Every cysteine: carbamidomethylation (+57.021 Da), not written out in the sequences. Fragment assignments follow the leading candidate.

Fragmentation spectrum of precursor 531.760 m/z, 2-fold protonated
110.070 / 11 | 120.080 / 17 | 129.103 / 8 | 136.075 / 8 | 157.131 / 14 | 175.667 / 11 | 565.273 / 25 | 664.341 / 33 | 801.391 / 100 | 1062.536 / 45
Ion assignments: 565.273 -> y4, 664.341 -> y5 +V, 801.391 -> y6 +H, 110.070 -> immonium H, 120.080 -> immonium F
What it could be:
- NFHVEFNR, probability 0.90
Modified residues: none
Chemical formula: C48H67N15O13
Theoretical neutral mass: 1061.5043 Da
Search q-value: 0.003
Residues whose order the peaks leave open: N1-F2, E5-R8

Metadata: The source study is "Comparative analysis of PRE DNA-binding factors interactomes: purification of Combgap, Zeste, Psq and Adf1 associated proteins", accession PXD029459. Source species: Drosophila melanogaster. Sample details: strain: S2 cells; material: nuclear extract; extract: immunoprecipitation eluate. Protein cleavage by trypsin. Instrument of acquisition: Orbitrap Fusion Lumos.